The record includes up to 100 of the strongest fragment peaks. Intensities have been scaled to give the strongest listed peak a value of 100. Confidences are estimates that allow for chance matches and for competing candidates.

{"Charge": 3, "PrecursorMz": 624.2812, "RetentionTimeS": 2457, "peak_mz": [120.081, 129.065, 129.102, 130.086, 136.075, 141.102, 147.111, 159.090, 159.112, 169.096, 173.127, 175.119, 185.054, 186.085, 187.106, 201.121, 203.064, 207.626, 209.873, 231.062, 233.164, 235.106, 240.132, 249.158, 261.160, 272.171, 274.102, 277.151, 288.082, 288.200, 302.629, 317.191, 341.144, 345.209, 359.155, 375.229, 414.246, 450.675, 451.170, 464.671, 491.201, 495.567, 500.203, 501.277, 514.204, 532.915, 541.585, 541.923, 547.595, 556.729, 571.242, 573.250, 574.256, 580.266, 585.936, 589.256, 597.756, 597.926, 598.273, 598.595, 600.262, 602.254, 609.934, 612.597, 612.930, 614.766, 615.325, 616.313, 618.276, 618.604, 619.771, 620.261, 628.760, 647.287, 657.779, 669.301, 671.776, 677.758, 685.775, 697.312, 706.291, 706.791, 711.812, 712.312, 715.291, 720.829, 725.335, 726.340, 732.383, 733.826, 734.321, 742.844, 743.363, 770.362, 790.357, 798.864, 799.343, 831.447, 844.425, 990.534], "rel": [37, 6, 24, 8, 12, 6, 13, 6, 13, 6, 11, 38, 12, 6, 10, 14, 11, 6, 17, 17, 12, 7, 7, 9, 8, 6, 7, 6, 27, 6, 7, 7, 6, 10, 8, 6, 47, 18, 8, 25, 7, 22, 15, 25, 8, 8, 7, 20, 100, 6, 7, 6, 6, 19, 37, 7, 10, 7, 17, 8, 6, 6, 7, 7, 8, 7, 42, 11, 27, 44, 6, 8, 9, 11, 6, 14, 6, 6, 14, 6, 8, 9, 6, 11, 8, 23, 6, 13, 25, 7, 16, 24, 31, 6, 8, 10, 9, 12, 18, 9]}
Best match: DDGVFVQEVTQNSPAAR and a calcium ion in place of two protons (+37.947 Da), position not fixed by the fragments
Posterior probability: 90%
Runners-up: none close
Source protein: Neuroblast differentiation-associated protein AHNAK (AHNAK, Q09666)
Residues: 29-45
Protein's organism: Homo sapiens
Fragment assignments:
547.595: y15+++
414.246: y4
618.604: p-NH3+++
615.325: y6
175.119: y1
120.081: imm F
585.936: y16+++
288.082: b3
618.276: p-H2O+++
501.277: y5
742.844: y13++
844.425: y8
231.062: b2
734.321: y13-NH3++
669.301: y12++
203.064: a2
733.826: y13-H2O++
317.191: y3
240.132: internal PAA
207.626: y4++
619.771: y11++

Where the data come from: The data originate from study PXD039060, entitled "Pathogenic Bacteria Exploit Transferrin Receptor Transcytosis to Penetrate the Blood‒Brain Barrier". The sample under study is from Homo sapiens. Sample details: strain: HBMEC (human brain microvascular endothelial cells). The protease here was trypsin. Instrument: Q Exactive HF (fragmentation by HCD).